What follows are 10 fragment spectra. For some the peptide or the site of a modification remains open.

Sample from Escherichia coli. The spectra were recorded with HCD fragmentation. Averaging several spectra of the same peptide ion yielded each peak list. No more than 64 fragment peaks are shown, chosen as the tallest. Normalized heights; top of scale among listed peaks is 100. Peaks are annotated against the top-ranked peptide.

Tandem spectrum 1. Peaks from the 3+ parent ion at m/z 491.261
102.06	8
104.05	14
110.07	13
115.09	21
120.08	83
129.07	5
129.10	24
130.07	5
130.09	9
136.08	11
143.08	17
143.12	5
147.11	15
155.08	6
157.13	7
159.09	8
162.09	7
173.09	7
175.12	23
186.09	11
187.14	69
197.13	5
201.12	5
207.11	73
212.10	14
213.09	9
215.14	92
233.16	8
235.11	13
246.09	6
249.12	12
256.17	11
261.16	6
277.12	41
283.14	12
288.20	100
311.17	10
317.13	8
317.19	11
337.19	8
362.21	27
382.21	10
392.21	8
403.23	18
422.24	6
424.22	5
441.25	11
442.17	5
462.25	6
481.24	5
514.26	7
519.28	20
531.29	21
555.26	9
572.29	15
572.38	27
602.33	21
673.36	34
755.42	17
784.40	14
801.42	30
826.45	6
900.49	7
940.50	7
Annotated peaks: 104.05 is immonium M, 115.09 is a2, 143.08 is b2, 175.12 is y1, 256.17 is b3, 288.20 is y2, 317.13 is internal ANM, 337.19 is y6^2+, 403.23 is y3, 424.22 is b5-NH3, 441.25 is b5, 514.26 is y4-NH3, 531.29 is y4, 555.26 is b6-NH3, 572.29 is b6, 602.33 is y5, 673.36 is y6, 784.40 is y7-NH3, 801.42 is y7, 900.49 is y8
Peptide candidates:
1. AALANMVQAAQN[+0.9840]LR (0.99)
Share of listed intensity explained: 34% | Organism: Escherichia coli

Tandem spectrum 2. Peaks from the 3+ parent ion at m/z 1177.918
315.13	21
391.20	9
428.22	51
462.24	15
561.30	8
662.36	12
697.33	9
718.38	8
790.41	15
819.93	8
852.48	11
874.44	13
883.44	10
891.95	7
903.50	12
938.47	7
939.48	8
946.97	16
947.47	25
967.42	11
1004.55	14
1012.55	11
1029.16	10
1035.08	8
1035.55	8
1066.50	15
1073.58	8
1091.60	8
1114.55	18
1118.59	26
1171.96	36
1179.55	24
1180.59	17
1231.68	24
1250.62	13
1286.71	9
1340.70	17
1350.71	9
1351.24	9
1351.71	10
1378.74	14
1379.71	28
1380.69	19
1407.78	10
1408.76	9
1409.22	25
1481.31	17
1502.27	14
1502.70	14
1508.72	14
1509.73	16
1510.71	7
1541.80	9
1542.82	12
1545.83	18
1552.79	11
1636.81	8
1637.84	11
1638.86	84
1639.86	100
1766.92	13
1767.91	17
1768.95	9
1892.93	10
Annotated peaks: 315.13 is b3, 391.20 is y3, 428.22 is b4, 462.24 is y4, 561.30 is y5, 662.36 is y6, 697.33 is b6-H2O, 790.41 is y7, 819.93 is y14^2+, 874.44 is b15-H2O^2+, 883.44 is b15^2+, 903.50 is y8, 938.47 is b16-H2O^2+, 939.48 is y16-H2O^2+, 947.47 is b16^2+, 967.42 is b8, 1004.55 is y9, 1012.55 is y17^2+, 1066.50 is b9, 1118.59 is y10, 1231.68 is y11, 1250.62 is b11, 1340.70 is y23^2+, 1378.74 is y12, 1409.22 is y24^2+, 1502.27 is y25^2+, 1508.72 is b13, 1509.73 is b13 13C, 1541.80 is y13, 1542.82 is y13 13C, 1552.79 is y26^2+, 1636.81 is b14, 1637.84 is b14 13C, 1638.86 is y14, 1639.86 is y14 13C, 1766.92 is y15, 1767.91 is y15 13C
Peptide candidates:
1. ANELTWHDVLAEEKQ[+0.9840]QPYFLNTLQTVASER (0.60)
2. ANELTWHDVLAEEKQQ[+0.9840]PYFLNTLQTVASER (0.35)
Organism: Escherichia coli

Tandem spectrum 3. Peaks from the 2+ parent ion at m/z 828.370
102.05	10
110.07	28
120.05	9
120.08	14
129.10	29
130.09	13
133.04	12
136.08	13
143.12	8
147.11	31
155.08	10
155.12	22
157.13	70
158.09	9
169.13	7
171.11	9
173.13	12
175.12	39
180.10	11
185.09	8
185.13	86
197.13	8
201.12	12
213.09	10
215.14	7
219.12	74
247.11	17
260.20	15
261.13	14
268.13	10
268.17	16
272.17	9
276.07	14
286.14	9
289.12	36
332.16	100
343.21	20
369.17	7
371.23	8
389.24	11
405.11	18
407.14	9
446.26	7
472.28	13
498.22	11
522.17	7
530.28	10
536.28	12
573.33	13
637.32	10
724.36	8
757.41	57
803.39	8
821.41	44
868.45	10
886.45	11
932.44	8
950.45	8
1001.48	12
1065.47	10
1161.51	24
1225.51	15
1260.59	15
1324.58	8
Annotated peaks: 102.05 is immonium E, 129.10 is y1-H2O, 130.09 is y1-NH3, 133.04 is immonium C(cam), 147.11 is y1, 157.13 is a2, 185.13 is b2, 260.20 is y2, 268.13 is internal PST-H2O, 268.17 is b3-CH4SO, 286.14 is internal PST, 332.16 is b3, 371.23 is y3-H2O, 389.24 is y3, 405.11 is internal C[+57.0215]DE, 407.14 is internal M[+15.9949]VC[+57.0215], 472.28 is y4-CH4SO, 522.17 is internal M[+15.9949]VC[+57.0215]D, 536.28 is y4, 573.33 is y5-CH4SO, 637.32 is y5, 724.36 is y6, 757.41 is y7-CH4SO, 803.39 is y7-H2O, 821.41 is y7, 886.45 is y8-CH4SO, 932.44 is y8-H2O, 950.45 is y8, 1001.48 is y9-CH4SO, 1065.47 is y9, 1161.51 is y10-CH4SO, 1225.51 is y10, 1260.59 is y11-CH4SO, 1324.58 is y11
Peptide candidates:
1. AIM[+15.9949]VC[+57.0215]DEPSTM[+15.9949]ELK (0.99)
Share of listed intensity explained: 61% | Organism: Escherichia coli

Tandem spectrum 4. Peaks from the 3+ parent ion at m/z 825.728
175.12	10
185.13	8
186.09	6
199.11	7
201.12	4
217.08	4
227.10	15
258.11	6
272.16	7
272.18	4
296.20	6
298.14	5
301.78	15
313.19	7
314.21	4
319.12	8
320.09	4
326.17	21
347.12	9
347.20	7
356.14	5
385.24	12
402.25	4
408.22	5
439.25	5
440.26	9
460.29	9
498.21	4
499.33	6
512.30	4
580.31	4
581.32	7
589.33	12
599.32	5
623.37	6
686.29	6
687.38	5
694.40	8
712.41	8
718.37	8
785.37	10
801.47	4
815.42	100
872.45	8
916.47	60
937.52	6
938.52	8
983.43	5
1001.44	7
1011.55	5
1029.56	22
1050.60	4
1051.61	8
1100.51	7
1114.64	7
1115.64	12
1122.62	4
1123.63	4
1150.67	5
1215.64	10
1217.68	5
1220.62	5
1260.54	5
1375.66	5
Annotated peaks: 175.12 is y1, 185.13 is b2, 199.11 is internal TP, 217.08 is internal SE, 227.10 is internal PE, 258.11 is internal QE, 313.19 is b3, 319.12 is internal C[+57.0215]W-CO, 347.12 is internal C[+57.0215]W, 347.20 is y3, 356.14 is internal PEE, 408.22 is y7^2+, 460.29 is y4, 589.33 is y5, 599.32 is y10-H2O^2+, 686.29 is b6, 718.37 is y6, 785.37 is b7, 815.42 is y7, 916.47 is y8, 983.43 is b9-H2O, 1001.44 is b9, 1011.55 is y9-H2O, 1029.56 is y9, 1100.51 is b10, 1215.64 is y10, 1260.54 is b11, 1375.66 is y11
Peptide candidates:
1. ALQEDEVSEVC[+57.0215]WLTPEEITAR (0.99)
Share of listed intensity explained: 61% | Organism: Escherichia coli

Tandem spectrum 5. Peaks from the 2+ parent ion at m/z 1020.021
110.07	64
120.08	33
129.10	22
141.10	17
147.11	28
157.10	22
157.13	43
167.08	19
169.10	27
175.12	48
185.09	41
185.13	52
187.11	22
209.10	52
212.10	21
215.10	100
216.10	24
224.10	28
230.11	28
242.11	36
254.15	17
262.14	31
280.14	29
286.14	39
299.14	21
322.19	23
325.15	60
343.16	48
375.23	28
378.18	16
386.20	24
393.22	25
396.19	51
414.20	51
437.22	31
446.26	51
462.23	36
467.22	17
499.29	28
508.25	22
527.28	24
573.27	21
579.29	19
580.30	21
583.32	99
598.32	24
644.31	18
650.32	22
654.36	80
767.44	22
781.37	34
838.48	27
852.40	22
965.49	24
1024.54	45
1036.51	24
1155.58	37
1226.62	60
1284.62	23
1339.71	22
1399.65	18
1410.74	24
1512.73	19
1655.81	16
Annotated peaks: 110.07 is immonium H, 120.08 is immonium F, 157.13 is a2, 175.12 is y1, 185.13 is b2, 838.48 is b9-H2O, 1036.51 is y9, 1284.62 is y11, 1399.65 is y12, 1512.73 is y13
Peptide candidates:
1. AILSAALDTFSQFGFHGTR (0.90)
Share of listed intensity explained: 17% | Organism: Escherichia coli

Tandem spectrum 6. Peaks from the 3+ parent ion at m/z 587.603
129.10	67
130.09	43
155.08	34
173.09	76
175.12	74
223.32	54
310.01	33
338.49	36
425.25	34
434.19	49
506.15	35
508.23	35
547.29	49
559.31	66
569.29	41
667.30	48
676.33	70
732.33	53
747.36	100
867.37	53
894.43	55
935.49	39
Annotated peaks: 129.10 is y1-H2O, 130.09 is y1-NH3, 173.09 is a2, 434.19 is b9^2+, 547.29 is y4, 676.33 is y5, 747.36 is y6, 867.37 is b9, 894.43 is y7
Peptide candidates:
1. AEHRGGSGN[+0.9840]FAEDREK (0.90)
Share of listed intensity explained: 49% | Organism: Escherichia coli

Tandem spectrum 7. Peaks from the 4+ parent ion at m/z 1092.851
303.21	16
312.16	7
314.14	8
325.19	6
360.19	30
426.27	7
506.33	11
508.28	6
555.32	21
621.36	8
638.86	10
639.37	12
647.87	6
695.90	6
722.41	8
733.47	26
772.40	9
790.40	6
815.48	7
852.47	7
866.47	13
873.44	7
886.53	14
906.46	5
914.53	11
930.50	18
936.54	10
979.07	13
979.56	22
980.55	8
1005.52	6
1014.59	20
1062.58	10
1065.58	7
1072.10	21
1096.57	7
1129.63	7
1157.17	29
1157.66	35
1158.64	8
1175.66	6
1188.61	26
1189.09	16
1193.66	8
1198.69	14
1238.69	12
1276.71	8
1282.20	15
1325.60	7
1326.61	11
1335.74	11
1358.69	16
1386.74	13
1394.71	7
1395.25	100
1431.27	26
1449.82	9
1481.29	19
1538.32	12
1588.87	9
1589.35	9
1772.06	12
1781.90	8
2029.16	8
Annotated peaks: 303.21 is y2, 312.16 is internal PDV, 314.14 is internal PES, 426.27 is b4, 555.32 is b5, 639.37 is internal PDVLTL, 815.48 is y7, 866.47 is b8, 886.53 is y16^2+, 930.50 is y26^3+, 979.07 is y18^2+, 979.56 is y18^2+ 13C, 1014.59 is y19^2+, 1062.58 is b10-H2O, 1072.10 is y20^2+, 1157.17 is y22^2+, 1157.66 is y22^2+ 13C, 1175.66 is b11-H2O, 1193.66 is b11, 1198.69 is y11, 1238.69 is y23^2+, 1276.71 is b12-H2O, 1282.20 is y24^2+, 1335.74 is y12, 1386.74 is y26-NH3^2+, 1395.25 is y26^2+, 1481.29 is y28^2+, 1772.06 is y16
Peptide candidates:
1. ALLQEPDVLTLTLTAPESYGIDAGQPLILHGVQVGQVIDRK (0.90)
Share of listed intensity explained: 56%

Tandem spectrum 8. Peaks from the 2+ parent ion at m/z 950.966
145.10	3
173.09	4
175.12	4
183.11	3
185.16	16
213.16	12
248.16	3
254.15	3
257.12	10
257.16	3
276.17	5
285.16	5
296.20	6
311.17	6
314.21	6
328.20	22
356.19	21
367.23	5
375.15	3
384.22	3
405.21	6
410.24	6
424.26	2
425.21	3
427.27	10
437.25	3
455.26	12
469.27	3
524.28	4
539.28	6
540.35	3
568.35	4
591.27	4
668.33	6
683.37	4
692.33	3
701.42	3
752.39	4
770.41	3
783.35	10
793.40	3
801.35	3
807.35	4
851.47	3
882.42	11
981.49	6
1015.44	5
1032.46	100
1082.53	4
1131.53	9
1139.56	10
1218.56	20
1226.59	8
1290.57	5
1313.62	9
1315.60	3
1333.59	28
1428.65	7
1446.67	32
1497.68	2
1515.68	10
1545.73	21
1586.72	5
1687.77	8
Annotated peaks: 175.12 is y1, 185.16 is internal VL-CO, 213.16 is internal VL, 257.12 is b4, 276.17 is y2, 285.16 is internal GAGV, 328.20 is a5, 356.19 is b5, 405.21 is y3, 427.27 is a6, 437.25 is b6-H2O, 455.26 is b6, 540.35 is a7, 568.35 is b7, 591.27 is y5, 683.37 is b8, 752.39 is b9-H2O, 770.41 is b9, 807.35 is y7, 851.47 is b10-H2O, 1015.44 is y9-NH3, 1032.46 is y9, 1131.53 is y10, 1218.56 is y11, 1333.59 is y12, 1428.65 is y13-H2O, 1446.67 is y13, 1545.73 is y14
Peptide candidates:
1. AGAGVVLDSVPQSEADETR (0.99)
Share of listed intensity explained: 67% | Organism: Escherichia coli

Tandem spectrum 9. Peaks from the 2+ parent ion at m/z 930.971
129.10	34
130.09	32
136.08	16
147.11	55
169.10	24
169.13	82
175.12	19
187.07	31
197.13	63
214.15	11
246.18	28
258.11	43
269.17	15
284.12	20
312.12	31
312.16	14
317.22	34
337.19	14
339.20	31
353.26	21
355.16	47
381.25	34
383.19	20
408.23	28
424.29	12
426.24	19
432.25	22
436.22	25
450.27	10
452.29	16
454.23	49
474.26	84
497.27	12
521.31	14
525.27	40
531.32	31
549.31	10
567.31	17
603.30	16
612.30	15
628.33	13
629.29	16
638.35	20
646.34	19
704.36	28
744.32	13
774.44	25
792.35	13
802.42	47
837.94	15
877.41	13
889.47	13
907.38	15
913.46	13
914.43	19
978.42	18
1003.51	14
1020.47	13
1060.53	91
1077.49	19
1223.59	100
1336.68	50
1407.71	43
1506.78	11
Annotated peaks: 129.10 is y1-H2O, 130.09 is y1-NH3, 136.08 is immonium Y, 147.11 is y1, 169.10 is internal AP, 169.13 is internal PV-CO, 187.07 is b2, 197.13 is internal PV, 246.18 is y2, 258.11 is b3, 284.12 is internal DAP, 317.22 is y3, 339.20 is internal APVA, 355.16 is b4, 381.25 is internal PVAL, 383.19 is internal DAPV, 426.24 is a5, 432.25 is y4, 436.22 is b5-H2O, 454.23 is b5, 497.27 is a6, 525.27 is b6, 531.32 is y5, 603.30 is y11-H2O^2+, 612.30 is y11^2+, 628.33 is y6-H2O, 638.35 is b7, 646.34 is y6, 704.36 is y13^2+, 774.44 is y7, 802.42 is y15^2+, 837.94 is y16^2+, 889.47 is y8, 1003.51 is y9, 1060.53 is y10, 1223.59 is y11, 1336.68 is y12, 1407.71 is y13, 1506.78 is y14
Peptide candidates:
1. ADAPVALYGNDKDVDAVK (0.99)
Share of listed intensity explained: 74%

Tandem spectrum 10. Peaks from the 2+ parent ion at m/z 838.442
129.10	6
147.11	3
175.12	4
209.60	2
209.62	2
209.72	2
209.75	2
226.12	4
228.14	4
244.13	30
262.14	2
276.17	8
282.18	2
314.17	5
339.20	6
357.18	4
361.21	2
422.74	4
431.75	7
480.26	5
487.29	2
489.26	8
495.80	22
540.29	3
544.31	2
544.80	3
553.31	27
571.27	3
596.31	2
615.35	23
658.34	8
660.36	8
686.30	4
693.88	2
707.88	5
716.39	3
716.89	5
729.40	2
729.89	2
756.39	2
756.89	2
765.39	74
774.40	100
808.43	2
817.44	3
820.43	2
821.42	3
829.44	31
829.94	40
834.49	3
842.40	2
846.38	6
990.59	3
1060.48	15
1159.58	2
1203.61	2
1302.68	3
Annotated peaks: 129.10 is y1-H2O, 147.11 is y1, 228.14 is b3, 244.13 is y2-H2O, 262.14 is y2, 357.18 is b4, 361.21 is y3, 487.29 is y8-NH3^2+, 495.80 is y8^2+, 544.31 is y9-H2O^2+, 544.80 is y9-NH3^2+, 553.31 is y9^2+, 571.27 is b6, 658.34 is b12^2+, 660.36 is y11^2+, 686.30 is b7, 707.88 is b13^2+, 756.39 is b14-H2O^2+, 756.89 is b14-NH3^2+, 765.39 is b14^2+, 829.44 is parent-H2O^2+, 829.94 is parent-NH3^2+, 834.49 is y7, 842.40 is b8, 990.59 is y8, 1159.58 is b11, 1203.61 is y10-NH3, 1302.68 is y11-NH3
Peptide candidates:
1. AGVEVDDRGFIRVDK (0.99)
Share of listed intensity explained: 56% | Organism: Escherichia coli